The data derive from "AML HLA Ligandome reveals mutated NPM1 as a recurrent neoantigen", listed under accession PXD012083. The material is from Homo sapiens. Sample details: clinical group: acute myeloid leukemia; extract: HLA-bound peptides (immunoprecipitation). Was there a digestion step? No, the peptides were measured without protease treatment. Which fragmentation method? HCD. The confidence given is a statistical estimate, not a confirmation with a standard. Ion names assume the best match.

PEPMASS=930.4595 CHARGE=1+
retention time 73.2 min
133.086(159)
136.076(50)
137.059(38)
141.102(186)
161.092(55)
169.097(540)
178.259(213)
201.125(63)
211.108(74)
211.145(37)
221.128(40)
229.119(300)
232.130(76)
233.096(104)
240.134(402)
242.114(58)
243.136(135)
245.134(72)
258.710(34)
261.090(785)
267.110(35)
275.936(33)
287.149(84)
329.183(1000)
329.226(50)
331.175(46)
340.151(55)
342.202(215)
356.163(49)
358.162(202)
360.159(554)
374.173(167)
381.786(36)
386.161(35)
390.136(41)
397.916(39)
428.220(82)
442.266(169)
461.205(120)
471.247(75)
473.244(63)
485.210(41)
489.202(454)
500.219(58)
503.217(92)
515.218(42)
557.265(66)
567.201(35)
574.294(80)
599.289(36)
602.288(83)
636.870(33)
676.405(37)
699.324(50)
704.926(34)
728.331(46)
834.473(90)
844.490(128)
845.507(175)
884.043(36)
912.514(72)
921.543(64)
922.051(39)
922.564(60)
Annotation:
  161.092 y2
  232.130 y3
  329.183 y4
  442.266 y5
  261.090 b2
  360.159 b3
  489.202 b4
  602.288 b5
  233.096 a2
  461.205 a4
  574.294 a5
  240.134 int(PAA)
  340.151 int(EVE-H2O)
  342.202 int(VEL)
  358.162 int(EVE)
  471.247 int(EVEL)
Likeliest peptide: MEVELPAAA [very strong]
Theoretical neutral mass: 929.4528 Da
Bonds covered: 6 of 8
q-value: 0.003
Order taken from the database: M1-E2